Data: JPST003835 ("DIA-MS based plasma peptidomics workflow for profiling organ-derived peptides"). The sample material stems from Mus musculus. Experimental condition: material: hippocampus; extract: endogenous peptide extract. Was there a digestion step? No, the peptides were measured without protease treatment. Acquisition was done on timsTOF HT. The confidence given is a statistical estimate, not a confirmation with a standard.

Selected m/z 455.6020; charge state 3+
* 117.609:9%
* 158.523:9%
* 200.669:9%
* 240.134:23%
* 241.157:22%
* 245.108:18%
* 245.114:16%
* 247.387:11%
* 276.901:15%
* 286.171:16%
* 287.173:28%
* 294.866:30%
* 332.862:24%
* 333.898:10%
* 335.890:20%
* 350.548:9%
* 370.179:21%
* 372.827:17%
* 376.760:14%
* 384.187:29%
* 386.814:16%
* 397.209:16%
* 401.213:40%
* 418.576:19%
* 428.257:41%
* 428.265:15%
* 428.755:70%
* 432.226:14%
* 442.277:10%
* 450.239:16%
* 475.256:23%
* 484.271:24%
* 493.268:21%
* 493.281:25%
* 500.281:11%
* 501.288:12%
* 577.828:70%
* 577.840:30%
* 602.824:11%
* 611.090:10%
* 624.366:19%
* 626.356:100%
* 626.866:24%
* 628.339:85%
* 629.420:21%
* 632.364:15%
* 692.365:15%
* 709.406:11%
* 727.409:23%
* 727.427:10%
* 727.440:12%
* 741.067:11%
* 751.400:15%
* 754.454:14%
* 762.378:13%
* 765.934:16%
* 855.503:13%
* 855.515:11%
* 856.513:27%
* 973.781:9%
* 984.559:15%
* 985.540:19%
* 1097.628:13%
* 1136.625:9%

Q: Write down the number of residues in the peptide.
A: 12 residues.

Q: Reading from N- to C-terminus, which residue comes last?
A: The residue is glutamate (E).

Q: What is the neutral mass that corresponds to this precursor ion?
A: By the relation M = (m/z − 1.00728) × 3, M is 1363.784 Da.

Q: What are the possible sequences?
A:
1. LPGLEKVQVRPE (0.99)

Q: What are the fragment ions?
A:
626.356	y11²⁺
628.339	y5
577.828	y10²⁺
428.257	y7²⁺
401.213	y3
384.187	y3-NH3
727.409	y6
624.366	int. PGLEKV
245.114	y2
397.209	int. PGLE
855.503	y7
1097.628	y9
500.281	y4
709.406	y6-H2O

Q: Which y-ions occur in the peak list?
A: y2, y3, y4, y5, y6, y7, y9, y10 and y11.

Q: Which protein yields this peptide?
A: Pro-thyrotropin-releasing hormone (Trh, Q62361), residues 39 to 50.